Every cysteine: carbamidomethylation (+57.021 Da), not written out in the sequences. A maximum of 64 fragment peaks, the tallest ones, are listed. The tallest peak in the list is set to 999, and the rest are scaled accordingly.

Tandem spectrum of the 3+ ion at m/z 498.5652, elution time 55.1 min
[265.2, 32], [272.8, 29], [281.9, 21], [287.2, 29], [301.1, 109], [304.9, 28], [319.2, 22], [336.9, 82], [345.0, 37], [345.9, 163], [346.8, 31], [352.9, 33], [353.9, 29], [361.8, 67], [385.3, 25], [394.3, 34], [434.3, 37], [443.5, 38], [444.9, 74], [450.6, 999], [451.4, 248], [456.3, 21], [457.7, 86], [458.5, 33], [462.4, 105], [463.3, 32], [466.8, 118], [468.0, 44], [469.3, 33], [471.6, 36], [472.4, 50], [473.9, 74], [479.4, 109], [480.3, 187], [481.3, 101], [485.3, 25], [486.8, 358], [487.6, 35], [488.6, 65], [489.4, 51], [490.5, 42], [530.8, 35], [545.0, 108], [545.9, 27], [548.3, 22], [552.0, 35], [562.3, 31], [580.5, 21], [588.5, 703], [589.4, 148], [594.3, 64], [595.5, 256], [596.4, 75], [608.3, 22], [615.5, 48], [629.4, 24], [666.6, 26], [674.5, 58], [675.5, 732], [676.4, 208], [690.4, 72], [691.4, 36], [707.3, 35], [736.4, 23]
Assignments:
y3	434.3
b8 2+ or y10 3+	450.6
y7 2+	466.8
b5	562.3
y4	594.3
y9 2+	595.5
y10 2+	675.5
y5	707.3
Peptide call: GSCSR(+14.02)PQLCVCR [0.85]
Mass error: +2.7 ppm | Backbone bonds with an ion: 6 of 11 | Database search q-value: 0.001 | Protein: Latent-transforming growth factor beta-binding protein 2 (LTBP2, Q14767) | Organism: Homo sapiens | Neutral mass: 1492.674 Da | Order not shown by the fragments: G1-S2, S4-R5, P6-Q7, V10-R12

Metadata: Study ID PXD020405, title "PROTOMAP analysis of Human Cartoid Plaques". Biological source: Homo sapiens. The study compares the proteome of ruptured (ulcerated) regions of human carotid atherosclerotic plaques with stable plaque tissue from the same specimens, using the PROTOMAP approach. The sample: material: carotid atherosclerotic plaque tissue; clinical group: carotid atherosclerosis; method: SDS-PAGE in-gel tryptic digest, label-free LC-MS/MS; fraction: gel band 1. The protease used was trypsin. The method of fragmentation was CID. Expect fragment mass errors of up to 0.5 m/z.